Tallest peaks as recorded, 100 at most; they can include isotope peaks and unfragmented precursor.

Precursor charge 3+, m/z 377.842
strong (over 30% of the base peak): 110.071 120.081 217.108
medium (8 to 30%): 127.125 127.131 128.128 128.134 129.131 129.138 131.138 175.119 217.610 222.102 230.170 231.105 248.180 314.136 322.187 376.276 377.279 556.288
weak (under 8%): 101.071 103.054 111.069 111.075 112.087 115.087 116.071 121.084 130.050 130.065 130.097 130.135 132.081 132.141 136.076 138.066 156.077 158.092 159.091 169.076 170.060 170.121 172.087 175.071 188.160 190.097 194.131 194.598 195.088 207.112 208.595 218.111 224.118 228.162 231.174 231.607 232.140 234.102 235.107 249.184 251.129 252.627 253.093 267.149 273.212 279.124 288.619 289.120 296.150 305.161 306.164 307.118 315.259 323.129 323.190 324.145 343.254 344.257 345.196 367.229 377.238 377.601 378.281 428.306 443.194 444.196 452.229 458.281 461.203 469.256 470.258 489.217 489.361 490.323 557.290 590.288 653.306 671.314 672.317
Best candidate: HWHDSFFR (high, 99%)
Modifications: none; Elemental formula: C54H66N16O12; Calculated monoisotopic mass: 1130.5046 Da; Matched intensity: 63%; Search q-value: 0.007; From protein: Alpha-1-antitrypsin homolog (LOC100706723, I3IY14); Protein positions: 288-295; Organism: Oreochromis niloticus
Identified fragments:
- 110.071: immonium H
- 120.081: immonium F
- 131.138: reporter ion
- 175.119: y1
- 128.128: reporter ion
- 128.134: reporter ion
- 129.138: reporter ion
- 129.131: reporter ion
- 127.131: reporter ion
- 127.125: reporter ion
- 222.102: b3-H2O++
- 322.187: y2
- 231.105: b3++
- 556.288: y4
- 305.161: y2-NH3
- 158.092: y1-NH3
- 324.145: b2
- 469.256: y3
- 111.075: immonium H iso1
- 443.194: b3-H2O
- 288.619: b4++
- 159.091: immonium W
- 296.150: a2
- 207.112: internal SF-CO
- 671.314: y5
- 121.084: immonium F iso1
- 557.290: y4 iso1
- 112.087: immonium R-NH3
- 130.135: reporter ion
- 231.607: b3++ iso1
- 323.190: y2 iso1
- 470.258: y3 iso1
- 132.141: reporter ion iso1
- 653.306: y5-H2O
- 672.317: y5 iso1
- 461.203: b3
- 253.093: internal HD
- 444.196: b3-H2O iso1
- 489.217: y7-NH3++
- 323.129: b5-H2O++
- 289.120: b4++ iso1
- 452.229: y3-NH3
- 235.107: internal SF
- 306.164: y2-NH3 iso1

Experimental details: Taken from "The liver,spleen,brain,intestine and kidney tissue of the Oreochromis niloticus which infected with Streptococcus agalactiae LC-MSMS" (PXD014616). Taxon: Oreochromis niloticus niloticus. Conditions of this sample: fraction: 10. The protein sample was treated with trypsin for digestion. Mass spectrometer Q Exactive, fragmentation HCD.